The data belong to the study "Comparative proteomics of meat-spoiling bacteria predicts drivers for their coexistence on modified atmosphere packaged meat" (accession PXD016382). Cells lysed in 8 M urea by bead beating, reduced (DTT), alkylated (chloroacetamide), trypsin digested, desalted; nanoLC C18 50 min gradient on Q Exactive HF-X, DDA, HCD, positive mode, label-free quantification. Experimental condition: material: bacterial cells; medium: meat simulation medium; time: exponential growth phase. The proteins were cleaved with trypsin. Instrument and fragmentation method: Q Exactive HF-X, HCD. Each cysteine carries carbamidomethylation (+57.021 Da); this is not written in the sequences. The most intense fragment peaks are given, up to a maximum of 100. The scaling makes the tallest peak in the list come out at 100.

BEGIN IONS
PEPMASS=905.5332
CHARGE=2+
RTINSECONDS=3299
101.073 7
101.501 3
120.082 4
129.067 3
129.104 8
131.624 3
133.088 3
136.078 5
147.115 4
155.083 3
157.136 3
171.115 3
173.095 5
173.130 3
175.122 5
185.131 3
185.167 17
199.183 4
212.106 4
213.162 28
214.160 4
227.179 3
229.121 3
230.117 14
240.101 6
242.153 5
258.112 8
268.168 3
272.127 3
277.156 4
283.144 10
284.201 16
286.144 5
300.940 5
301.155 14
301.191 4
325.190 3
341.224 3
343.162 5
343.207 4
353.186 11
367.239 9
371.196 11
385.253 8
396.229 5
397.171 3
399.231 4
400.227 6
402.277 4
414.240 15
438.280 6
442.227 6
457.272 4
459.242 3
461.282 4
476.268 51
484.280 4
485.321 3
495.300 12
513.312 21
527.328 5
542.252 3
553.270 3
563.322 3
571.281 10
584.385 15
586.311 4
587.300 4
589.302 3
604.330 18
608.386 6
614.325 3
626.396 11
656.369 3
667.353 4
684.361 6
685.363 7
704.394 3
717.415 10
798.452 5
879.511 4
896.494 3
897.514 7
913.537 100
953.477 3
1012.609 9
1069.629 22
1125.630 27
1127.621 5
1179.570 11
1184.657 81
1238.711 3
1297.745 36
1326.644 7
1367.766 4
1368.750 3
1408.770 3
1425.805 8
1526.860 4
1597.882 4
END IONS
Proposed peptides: {"VIATQIN(deam)GVPVIQPGFR": "99%"}
Mods: deamidation on N7
Mass error: +20.4 ppm
Matched intensity: 69%
Cleavages seen: 12 of 16
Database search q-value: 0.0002
Protein: Bifunctional metallophosphatase/5'-nucleotidase (RAK27_07115, A0AAW9K0N5)
Residues: 237-253
Neutral mass: 1809.052 Da
Assignments: Q immonium 101.073, F immonium 120.082, internal-PG 155.083, internal-IA-CO 157.136, internal-AT 173.095, y(1) 175.122, internal-IA 185.131, a(2) 185.167, internal-TQ-H2O 212.106, b(2) 213.162, internal-QI-CO 214.160, internal-IN(deam) 229.121, internal-TQ 230.117, internal-QI 242.153, internal-N(deam)GV 272.127, internal-QPG 283.144, b(3) 284.201, internal-IN(deam)G 286.144, internal-ATQ 301.155, internal-VIQ 341.224, b(4)-H2O 367.239, b(4) 385.253, internal-IQPG 396.229, internal-IATQ 414.240, internal-PVIQ 438.280, y(8)++ 457.272, y(4)-NH3 459.242, y(4) 476.268, b(5)-H2O 495.300, b(5) 513.312, y(5)-NH3 587.300, y(5) 604.330, b(6)-H2O 608.386, b(6) 626.396, y(6) 717.415, b(8) 798.452, b(9)-H2O 879.511, b(9) 897.514, y(8) 913.537, y(9) 1012.609, y(10) 1069.629, y(11) 1184.657, y(12) 1297.745, y(13)-NH3 1408.770, y(13) 1425.805, y(14) 1526.860, y(15) 1597.882